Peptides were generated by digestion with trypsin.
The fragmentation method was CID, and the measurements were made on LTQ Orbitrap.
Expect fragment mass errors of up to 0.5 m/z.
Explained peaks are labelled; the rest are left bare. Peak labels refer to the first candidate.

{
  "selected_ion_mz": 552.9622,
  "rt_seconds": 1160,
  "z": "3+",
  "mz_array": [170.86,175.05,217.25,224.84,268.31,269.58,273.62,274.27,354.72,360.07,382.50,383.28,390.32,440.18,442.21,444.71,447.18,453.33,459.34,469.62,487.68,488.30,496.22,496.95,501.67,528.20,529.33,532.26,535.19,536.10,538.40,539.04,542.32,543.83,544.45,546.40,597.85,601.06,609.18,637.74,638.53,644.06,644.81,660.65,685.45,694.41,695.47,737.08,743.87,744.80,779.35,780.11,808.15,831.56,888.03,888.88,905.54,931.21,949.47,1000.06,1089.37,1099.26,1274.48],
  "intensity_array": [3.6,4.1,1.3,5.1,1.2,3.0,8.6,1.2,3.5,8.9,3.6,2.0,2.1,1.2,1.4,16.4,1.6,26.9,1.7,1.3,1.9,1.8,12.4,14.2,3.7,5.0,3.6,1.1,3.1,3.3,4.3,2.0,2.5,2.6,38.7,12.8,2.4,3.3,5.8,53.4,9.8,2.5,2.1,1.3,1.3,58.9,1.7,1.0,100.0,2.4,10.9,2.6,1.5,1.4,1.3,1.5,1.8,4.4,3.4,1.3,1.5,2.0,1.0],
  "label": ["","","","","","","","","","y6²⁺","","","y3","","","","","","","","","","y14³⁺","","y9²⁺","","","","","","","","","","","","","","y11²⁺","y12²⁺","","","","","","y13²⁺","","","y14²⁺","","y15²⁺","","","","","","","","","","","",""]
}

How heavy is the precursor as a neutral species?
Multiplying (m/z − 1.00728) by 3 gives a neutral mass of 1655.865 Da.

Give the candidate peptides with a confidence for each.
  VAVIGQSGNLC(cam)PADKK (0.99)